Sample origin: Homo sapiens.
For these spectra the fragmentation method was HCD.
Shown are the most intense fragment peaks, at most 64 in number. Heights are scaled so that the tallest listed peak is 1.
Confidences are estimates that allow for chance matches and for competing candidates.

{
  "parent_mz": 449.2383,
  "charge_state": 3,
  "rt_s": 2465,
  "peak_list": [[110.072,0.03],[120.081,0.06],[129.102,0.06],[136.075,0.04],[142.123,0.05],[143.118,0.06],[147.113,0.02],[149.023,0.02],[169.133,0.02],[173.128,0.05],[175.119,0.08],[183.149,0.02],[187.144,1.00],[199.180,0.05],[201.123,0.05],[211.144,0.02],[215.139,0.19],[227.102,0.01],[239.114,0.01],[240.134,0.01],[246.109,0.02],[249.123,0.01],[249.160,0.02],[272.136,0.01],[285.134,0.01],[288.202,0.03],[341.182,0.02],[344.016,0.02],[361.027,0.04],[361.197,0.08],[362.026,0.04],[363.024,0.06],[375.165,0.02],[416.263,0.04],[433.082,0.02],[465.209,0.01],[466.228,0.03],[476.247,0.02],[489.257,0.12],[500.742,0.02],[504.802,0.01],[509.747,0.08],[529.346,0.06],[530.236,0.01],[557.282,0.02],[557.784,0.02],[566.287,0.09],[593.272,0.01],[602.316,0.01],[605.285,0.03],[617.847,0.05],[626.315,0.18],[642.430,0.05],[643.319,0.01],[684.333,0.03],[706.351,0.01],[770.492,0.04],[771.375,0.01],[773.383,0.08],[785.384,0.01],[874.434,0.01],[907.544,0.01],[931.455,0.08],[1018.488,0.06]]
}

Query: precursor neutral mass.
1344.693 Da, calculated as (m/z − 1.00728) × 3.

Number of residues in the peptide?
Length: 11 residues.

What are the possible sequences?
TIISGTFHQWR, very high, 99%

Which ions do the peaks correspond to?
y1 (175.12); y2 (361.20); y3 (489.26); y4 (626.32); y5 (773.38); y6 (874.43); y7 (931.46); y7^2 (466.23); y8 (1018.49); y8^2 (509.75); y9^2 (566.29); b2 (215.14); y8-H2O^2 (500.74); y9-H2O^2 (557.28); a2 (187.14); IS-CO internal (173.13); IS internal (201.12); SGT internal (246.11); TF internal (249.12); FH internal (285.13); imm. H (110.07); imm. F (120.08); y9-H2O^2 M+1 (557.78)